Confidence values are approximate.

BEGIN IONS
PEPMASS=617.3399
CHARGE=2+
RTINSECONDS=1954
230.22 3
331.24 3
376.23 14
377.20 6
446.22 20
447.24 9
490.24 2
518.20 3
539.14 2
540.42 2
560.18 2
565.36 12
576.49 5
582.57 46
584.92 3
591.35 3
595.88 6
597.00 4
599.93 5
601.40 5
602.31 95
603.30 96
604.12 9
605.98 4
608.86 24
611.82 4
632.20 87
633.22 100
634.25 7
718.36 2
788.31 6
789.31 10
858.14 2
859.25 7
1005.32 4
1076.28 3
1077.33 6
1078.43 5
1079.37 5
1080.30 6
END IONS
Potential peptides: {"(tmt)-TDADPEK(tmt)": "more likely than not, 75%"}
Neutral mass: 1232.665 Da
Fragment assignments: 376.23 y(1)+, 602.31 y(3)+, 788.31 y(5)+, 331.24 b(1)+, 446.22 b(2)+, 632.20 b(4)+

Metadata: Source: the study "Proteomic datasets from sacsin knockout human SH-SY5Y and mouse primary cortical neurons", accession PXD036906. The biological material was derived from Mus musculus. Protease: trypsin. Fragmentation = CID. The fragment scans are low resolution (about ±0.5 m/z).